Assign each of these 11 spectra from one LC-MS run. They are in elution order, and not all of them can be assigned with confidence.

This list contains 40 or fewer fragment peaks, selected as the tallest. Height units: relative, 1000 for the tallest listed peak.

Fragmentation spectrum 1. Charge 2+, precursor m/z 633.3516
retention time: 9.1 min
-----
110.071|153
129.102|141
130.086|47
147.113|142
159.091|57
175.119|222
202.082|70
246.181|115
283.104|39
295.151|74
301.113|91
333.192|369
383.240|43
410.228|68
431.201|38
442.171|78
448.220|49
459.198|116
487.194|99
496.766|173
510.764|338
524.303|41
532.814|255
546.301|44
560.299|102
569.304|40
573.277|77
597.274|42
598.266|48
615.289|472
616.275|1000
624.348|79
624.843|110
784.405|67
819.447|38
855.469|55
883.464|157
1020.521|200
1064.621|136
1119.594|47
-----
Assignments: 147.11 is y1; 246.18 is y2; 383.24 is y3; 1064.62 is y9; 532.81 is y9^2+; 202.08 is b2; 883.46 is b8; 1020.52 is b9; 510.76 is b9^2+; 1119.59 is b10; 560.30 is b10^2+; 129.10 is y1-H2O; 130.09 is y1-NH3; 524.30 is y9-NH3^2+; 855.47 is a8; 624.35 is prec-H2O^2+; 624.84 is prec-NH3^2+; 110.07 is imm. H
Interpretation: SNPTVREVHVK (99%)
PTMs: none
Chemical formula: C54H92N18O17
Bond coverage: 4 of 10
Neutral mass: 1264.689 Da

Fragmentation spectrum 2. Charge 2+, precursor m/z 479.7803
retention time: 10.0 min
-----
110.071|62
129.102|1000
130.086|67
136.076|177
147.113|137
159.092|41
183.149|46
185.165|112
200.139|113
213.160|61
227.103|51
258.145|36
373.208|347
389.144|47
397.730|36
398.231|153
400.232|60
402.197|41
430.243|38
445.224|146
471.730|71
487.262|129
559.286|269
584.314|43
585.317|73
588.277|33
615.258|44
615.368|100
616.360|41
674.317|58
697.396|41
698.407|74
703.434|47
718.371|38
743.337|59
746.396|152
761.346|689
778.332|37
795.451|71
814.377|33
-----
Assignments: 400.23 is y4; 487.26 is y5; 615.37 is y6; 746.40 is y7; 430.24 is y8^2+; 213.16 is b2; 185.17 is a2
Interpretation: VLMKSPAGR (90%)
PTMs: none
Chemical formula: C41H75N13O11S
Bond coverage: 5 of 8
Neutral mass: 957.546 Da
Likely also present: AKSDWPEK (2+), giving 147.11 is y1; 200.14 is b2; 373.21 is y3; 402.20 is b4; 559.29 is y4; 588.28 is b5; 674.32 is y5; 761.35 is y6; 814.38 is b7

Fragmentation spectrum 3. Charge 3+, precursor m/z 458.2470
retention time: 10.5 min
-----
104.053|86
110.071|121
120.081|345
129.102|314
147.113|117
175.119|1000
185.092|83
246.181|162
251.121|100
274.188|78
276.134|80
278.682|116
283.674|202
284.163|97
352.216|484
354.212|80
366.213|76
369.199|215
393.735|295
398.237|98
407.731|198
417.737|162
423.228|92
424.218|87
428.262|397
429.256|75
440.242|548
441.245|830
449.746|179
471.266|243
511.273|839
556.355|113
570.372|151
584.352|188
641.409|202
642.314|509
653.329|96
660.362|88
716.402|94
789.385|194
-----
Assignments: 175.12 is y1; 369.20 is y3; 440.24 is y4; 511.27 is y5; 642.31 is y6; 789.39 is y7; 471.27 is b4; 584.35 is b5; 366.21 is b6^2+; 283.67 is b5-H2O^2+; 284.16 is b5-NH3^2+; 556.36 is a5; 104.05 is imm. M; 110.07 is imm. H; 120.08 is imm. F
Interpretation: ARDKIFMAAGHR (99%)
PTMs: none
Chemical formula: C59H97N21O15S
Bond coverage: 7 of 11
Neutral mass: 1371.719 Da

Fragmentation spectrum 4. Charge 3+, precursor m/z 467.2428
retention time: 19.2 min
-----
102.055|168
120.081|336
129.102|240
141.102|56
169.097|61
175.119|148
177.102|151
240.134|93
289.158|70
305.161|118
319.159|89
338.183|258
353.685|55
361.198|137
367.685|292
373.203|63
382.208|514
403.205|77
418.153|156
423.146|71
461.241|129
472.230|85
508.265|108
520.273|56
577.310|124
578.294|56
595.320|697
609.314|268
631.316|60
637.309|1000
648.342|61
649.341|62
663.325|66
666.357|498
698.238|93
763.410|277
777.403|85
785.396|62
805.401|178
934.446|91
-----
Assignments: 175.12 is y1; 338.18 is y2; 595.32 is y4; 666.36 is y5; 763.41 is y6; 382.21 is y6^2+; 361.20 is b3; 508.27 is b4; 637.31 is b5; 319.16 is b5^2+; 367.69 is b6^2+; 805.40 is b7; 403.21 is b7^2+; 934.45 is b8; 577.31 is y4-H2O; 578.29 is y4-NH3; 289.16 is y4-H2O^2+; 648.34 is y5-H2O; 373.20 is y6-H2O^2+; 177.10 is a2; 609.31 is a5; 777.40 is a7; 461.24 is prec-H2O^3+; 141.10 is PA-CO internal; 169.10 is PA internal; 102.06 is imm. E; 120.08 is imm. F
Interpretation: GFRFEPAEKYR (99%)
PTMs: none
Chemical formula: C65H94N18O17
Bond coverage: 8 of 10
Neutral mass: 1398.707 Da

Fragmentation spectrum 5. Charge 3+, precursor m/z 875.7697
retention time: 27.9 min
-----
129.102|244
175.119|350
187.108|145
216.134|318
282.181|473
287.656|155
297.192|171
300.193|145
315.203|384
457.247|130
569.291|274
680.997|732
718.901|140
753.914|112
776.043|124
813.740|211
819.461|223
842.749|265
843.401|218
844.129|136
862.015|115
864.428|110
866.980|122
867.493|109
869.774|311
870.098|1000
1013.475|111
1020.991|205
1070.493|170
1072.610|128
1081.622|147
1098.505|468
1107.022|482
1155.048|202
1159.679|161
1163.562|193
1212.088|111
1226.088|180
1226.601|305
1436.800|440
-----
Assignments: 175.12 is y1; 287.66 is y4^2+; 457.25 is y7^2+; 569.29 is y9^2+; 1020.99 is y16^2+; 1107.02 is y18^2+; 1163.56 is y19^2+; 776.04 is y19^3+; 813.74 is y20^3+; 842.75 is y21^3+; 187.11 is b2; 300.19 is b3; 1226.09 is b21^2+; 1098.51 is y18-NH3^2+; 1155.05 is y19-NH3^2+; 282.18 is b3-H2O; 870.10 is prec-NH3^3+
Interpretation: VSLIGDFNGWNRESHPLERNER (90%)
PTMs: none
Chemical formula: C113H173N37O36
Bond coverage: 9 of 21
Neutral mass: 2624.287 Da

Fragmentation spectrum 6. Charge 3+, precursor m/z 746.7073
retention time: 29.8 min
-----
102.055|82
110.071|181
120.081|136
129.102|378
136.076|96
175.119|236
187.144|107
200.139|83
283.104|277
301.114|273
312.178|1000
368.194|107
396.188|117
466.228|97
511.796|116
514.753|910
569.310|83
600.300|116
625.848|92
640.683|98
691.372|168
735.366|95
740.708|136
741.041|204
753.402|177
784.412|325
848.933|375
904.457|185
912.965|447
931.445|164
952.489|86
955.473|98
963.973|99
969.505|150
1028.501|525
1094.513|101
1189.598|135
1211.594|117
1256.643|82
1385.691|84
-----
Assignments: 175.12 is y1; 312.18 is y2; 753.40 is y6; 511.80 is y8^2+; 569.31 is y9^2+; 625.85 is y10^2+; 691.37 is y11^2+; 784.41 is y12^2+; 848.93 is y13^2+; 912.97 is y14^2+; 969.51 is y15^2+; 301.11 is b3; 963.97 is b16^2+; 904.46 is y14-NH3^2+; 283.10 is b3-H2O; 396.19 is b4-H2O; 102.06 is a1; 740.71 is prec-H2O^3+; 110.07 is imm. H; 741.04 is prec-H2O^3+ iso1
Interpretation: EGNLQEWMIDRIPKTDHR (99%)
PTMs: none
Chemical formula: C96H152N30O30S
Bond coverage: 11 of 17
Neutral mass: 2237.100 Da
Likely also present: GKGEDIPADAGTVPPWMTPSGR (3+), giving 600.30 is b6; 931.45 is y8; 1028.50 is y9; 1211.59 is b13

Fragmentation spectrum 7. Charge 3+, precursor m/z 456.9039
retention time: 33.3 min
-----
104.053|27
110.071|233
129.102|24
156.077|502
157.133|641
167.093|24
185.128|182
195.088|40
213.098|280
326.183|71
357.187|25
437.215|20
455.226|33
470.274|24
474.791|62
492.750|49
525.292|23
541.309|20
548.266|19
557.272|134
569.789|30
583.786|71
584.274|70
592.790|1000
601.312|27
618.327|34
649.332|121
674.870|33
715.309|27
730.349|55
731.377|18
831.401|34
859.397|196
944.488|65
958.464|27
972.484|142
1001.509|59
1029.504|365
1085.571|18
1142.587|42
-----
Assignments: 156.08 is y1; 213.10 is y2; 326.18 is y3; 455.23 is y4; 715.31 is y6; 492.75 is y8^2+; 557.27 is y9^2+; 592.79 is y10^2+; 649.33 is y11^2+; 185.13 is b2; 541.31 is b5; 195.09 is y2-H2O; 437.22 is y4-H2O; 548.27 is y9-H2O^2+; 583.79 is y10-H2O^2+; 157.13 is a2; 357.19 is AER internal; 470.27 is LAER internal; 104.05 is imm. M; 110.07 is imm. H
Interpretation: ALAERIMEELGH (99%)
PTMs: none
Chemical formula: C58H97N17O19S
Bond coverage: 10 of 11
Neutral mass: 1367.690 Da

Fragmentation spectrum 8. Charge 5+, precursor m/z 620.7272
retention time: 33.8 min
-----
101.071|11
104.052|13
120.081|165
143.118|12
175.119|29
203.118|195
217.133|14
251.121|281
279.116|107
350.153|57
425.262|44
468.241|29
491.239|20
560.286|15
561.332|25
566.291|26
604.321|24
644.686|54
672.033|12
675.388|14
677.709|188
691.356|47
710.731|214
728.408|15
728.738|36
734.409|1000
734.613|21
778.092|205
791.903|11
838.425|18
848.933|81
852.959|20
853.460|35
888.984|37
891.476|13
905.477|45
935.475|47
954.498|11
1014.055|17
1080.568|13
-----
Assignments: 175.12 is y1; 491.24 is y4; 604.32 is y5; 691.36 is y6; 838.43 is y7; 935.48 is y8; 468.24 is y8^2+; 848.93 is b16^2+; 566.29 is b16^3+; 905.48 is b17^2+; 101.07 is imm. Q; 104.05 is imm. M; 120.08 is imm. F
Interpretation: HGAGKIPFVRMEASTNLIGGQPFSIANMR (90%)
PTMs: none
Chemical formula: C136H219N41O38S2
Bond coverage: 8 of 28
Neutral mass: 3098.600 Da

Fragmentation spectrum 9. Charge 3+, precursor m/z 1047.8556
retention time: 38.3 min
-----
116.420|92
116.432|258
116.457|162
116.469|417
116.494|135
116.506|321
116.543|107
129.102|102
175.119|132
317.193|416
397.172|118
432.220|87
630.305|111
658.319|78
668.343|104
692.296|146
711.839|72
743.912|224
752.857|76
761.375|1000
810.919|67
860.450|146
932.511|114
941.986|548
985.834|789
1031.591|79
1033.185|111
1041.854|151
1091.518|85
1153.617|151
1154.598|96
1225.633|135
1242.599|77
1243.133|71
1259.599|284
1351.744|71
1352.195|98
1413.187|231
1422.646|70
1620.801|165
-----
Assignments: 175.12 is y1; 317.19 is y3; 432.22 is y4; 658.32 is y6; 1091.52 is y10; 1259.60 is y12; 630.31 is y12^2+; 1422.65 is y13; 711.84 is y13^2+; 1225.63 is y23^2+; 985.83 is y27^3+; 692.30 is b6; 761.38 is b14^2+; 1620.80 is b15; 810.92 is b15^2+; 860.45 is b16^2+; 941.99 is b17^2+; 1242.60 is b23^2+; 1413.19 is b26^2+; 1352.20 is y25-H2O^2+; 752.86 is b14-NH3^2+; 1041.85 is prec-H2O^3+
Interpretation: ADFSRDFLRAGGLDVVYPAGFQTPEDAAR (90%)
PTMs: none
Chemical formula: C140H209N39O44
Bond coverage: 11 of 28
Neutral mass: 3140.545 Da

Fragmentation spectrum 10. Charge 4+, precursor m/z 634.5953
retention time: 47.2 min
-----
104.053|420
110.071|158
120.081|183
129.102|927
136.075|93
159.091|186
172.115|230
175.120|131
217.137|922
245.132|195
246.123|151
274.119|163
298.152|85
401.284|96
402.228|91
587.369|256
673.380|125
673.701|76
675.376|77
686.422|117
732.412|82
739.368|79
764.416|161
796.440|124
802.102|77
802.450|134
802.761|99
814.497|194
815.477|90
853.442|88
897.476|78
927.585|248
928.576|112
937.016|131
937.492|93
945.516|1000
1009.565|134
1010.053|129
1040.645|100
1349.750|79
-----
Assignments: 175.12 is y1; 401.28 is y3; 587.37 is y4; 686.42 is y5; 814.50 is y6; 927.59 is y7; 1040.65 is y8; 1349.75 is y11; 675.38 is y11^2+; 796.44 is y13^2+; 945.52 is y16^2+; 1009.57 is y17^2+; 673.38 is y17^3+; 764.42 is y19^3+; 802.10 is y20^3+; 245.13 is b2; 937.02 is y16-NH3^2+; 217.14 is a2; 246.12 is SW-CO internal; 274.12 is SW internal; 104.05 is imm. M; 110.07 is imm. H; 159.09 is imm. W
Interpretation: MLSWKPSNEIGDHLLQVWLLR (99%)
PTMs: none
Chemical formula: C117H183N31O30S
Bond coverage: 13 of 20
Neutral mass: 2534.352 Da

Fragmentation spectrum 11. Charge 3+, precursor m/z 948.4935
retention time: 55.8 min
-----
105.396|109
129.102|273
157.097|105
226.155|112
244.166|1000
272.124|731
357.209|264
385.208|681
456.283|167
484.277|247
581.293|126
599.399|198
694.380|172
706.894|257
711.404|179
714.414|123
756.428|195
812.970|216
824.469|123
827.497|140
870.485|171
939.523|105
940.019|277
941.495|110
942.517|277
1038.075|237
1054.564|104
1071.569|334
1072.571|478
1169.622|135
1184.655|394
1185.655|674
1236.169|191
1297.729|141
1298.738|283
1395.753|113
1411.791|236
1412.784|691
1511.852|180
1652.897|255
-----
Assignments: 1038.08 is y18^2+; 1236.17 is y22^2+; 714.41 is y12-NH3^2+
Interpretation: DGEAPADLPTMVDSFERELIVAALKR (60%); or none of these (40%)
Neutral mass: 2842.459 Da
Likely also present: GVDLVNLLEDIDKNLPK (2+), giving 157.10 is b2; 244.17 is y2; 272.12 is b3; 385.21 is b4; 484.28 is b5; 711.40 is b7; 827.50 is y7; 1071.57 is y9; 1184.66 is y10; 1297.73 is y11

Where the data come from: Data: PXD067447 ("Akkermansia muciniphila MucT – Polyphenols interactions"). The material is from Akkermansia muciniphila ATCC BAA-835. The study examines how the gut bacterium Akkermansia muciniphila MucT adapts at the proteome level to dietary proanthocyanidins, with attention to iron acquisition and xenosiderophore uptake. Cultures were grown in basal medium with cranberry PACs, grape skin PACs, urolithin A or a vehicle control, in triplicate, and harvested after 12 and 21 hours. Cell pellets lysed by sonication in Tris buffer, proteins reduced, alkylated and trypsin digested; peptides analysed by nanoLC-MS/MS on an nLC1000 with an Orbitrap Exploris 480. Sample conditions: strain: MucT (ATCC BAA-835); material: cells; medium: basal medium; treatment: vehicle control; time: 21 h. The proteins were cleaved with trypsin. Which instrument and fragmentation? Orbitrap Exploris 480 and HCD.